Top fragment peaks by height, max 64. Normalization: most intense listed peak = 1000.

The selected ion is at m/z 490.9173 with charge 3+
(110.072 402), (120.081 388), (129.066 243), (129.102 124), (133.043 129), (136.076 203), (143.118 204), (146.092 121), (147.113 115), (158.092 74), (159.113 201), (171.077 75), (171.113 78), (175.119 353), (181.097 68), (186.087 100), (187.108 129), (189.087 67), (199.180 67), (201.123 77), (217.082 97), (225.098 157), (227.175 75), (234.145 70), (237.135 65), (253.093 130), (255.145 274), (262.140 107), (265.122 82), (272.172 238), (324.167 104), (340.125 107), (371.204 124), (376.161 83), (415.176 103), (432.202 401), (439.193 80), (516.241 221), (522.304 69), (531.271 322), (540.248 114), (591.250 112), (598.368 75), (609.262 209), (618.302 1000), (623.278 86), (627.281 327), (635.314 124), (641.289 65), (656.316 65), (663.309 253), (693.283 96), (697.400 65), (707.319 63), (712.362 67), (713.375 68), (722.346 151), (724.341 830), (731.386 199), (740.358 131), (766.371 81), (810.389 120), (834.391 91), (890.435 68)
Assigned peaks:
175.119 y1
272.172 y2
432.202 y3
531.271 y4
618.302 y5
731.386 y6
187.108 b2
324.167 b3
439.193 b4
740.358 b7
158.092 y1-17
255.145 y2-17
415.176 y3-17
713.375 y6-18
609.262 b6-18
722.346 b7-18
159.113 a2
712.362 a7
171.077 int(TS-18)
189.087 int(TS)
199.180 int(LL-28)
201.123 int(SL)
217.082 int(DT)
225.098 int(SH)
227.175 int(LL)
253.093 int(HD)
340.125 int(SHD)
110.072 immonium H
133.043 immonium C(cam)
Candidate: VSHDTSLLSVC(cam)PR [high, 99%]
PTMs: carbamidomethylation on C11 | Chemical formula: C61H103N19O21S | Monoisotopic mass: 1469.7297 Da | Backbone bonds with an ion: 9 of 12 | Observed mass: 1469.730 Da | Residues whose order the peaks leave open: V1-S2, T5-L7

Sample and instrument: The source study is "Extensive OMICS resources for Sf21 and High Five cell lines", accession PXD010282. Species in the dataset: Spodoptera frugiperda and Trichoplusia ni. Recorded for this sample: strain: Sf21; material: cells; extract: tryptic peptides, high pH reversed-phase prefractionated; method: MaxQuant Andromeda peak list, HCD FTMS. Digestion was done with trypsin. Fragment peaks have been charge-reduced to 1+ wherever their charge could be determined.